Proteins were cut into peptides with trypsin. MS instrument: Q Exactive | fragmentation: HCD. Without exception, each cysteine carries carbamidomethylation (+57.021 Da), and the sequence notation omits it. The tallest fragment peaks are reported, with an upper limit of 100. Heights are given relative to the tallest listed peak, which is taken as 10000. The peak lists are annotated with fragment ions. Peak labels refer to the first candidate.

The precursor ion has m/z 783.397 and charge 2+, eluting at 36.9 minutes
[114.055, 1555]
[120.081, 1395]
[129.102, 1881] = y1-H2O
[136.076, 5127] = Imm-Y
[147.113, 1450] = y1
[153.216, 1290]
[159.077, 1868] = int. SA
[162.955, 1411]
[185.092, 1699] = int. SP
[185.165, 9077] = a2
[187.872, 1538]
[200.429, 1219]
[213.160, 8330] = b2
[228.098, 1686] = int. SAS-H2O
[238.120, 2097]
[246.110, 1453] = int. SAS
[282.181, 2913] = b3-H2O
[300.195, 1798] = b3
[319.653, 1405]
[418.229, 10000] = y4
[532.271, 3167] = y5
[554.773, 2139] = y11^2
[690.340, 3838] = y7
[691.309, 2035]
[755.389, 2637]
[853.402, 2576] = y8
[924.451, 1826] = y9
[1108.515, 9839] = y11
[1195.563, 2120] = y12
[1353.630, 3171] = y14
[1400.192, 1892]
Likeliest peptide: VLSASPSAYSANPSSK
How sure: almost certain, 99%
Modified residues: none | Theoretical neutral mass: 1564.7733 Da | Explained intensity: 80% | Observed mass: 1564.779 Da | Stretches of unproven order: V1-L2, P6-S7, S10-A11, P13-S15